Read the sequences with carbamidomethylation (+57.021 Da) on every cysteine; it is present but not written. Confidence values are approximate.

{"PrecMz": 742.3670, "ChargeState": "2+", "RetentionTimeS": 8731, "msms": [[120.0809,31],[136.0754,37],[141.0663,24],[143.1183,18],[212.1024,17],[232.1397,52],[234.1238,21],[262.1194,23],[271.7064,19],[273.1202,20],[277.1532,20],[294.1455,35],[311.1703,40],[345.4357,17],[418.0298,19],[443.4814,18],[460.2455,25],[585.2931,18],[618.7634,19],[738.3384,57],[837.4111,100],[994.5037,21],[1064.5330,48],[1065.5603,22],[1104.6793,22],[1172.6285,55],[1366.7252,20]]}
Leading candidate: GTNFNIVYDIN(+0.98)GR (confidence 0.98)
Modified residues: deamidation on N11; Theoretical neutral mass: 1482.7103 Da; Error: +6.2 ppm; Cleavages seen: 6 of 12; Protein's organism: Physcomitrium patens; Measured neutral mass: 1482.719 Da; Order not shown by the fragments: G1-N3, N5-I6, Y8-D9, I10-N11, G12-R13
Peak labels:
- 120.0809: imm(F)
- 136.0754: imm(Y)
- 141.0663: b2-18
- 232.1397: y2
- 234.1238: internal-NF-28
- 262.1194: internal-NF
- 273.1202: b3
- 460.2455: y4
- 738.3384: y6
- 837.4111: y7
- 1064.5330: y9

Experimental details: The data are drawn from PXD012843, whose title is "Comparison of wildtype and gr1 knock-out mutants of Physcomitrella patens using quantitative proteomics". The sample was prepared from Physcomitrium patens. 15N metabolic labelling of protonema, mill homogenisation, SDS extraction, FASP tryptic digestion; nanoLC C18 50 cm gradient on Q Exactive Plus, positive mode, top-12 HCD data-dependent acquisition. Experimental condition: material: protonema; treatment: low light; mixed genotypes: wild type background (plastid roGFP2 sensor line) and gr1 knockout. Digest: trypsin. Fragmentation = HCD.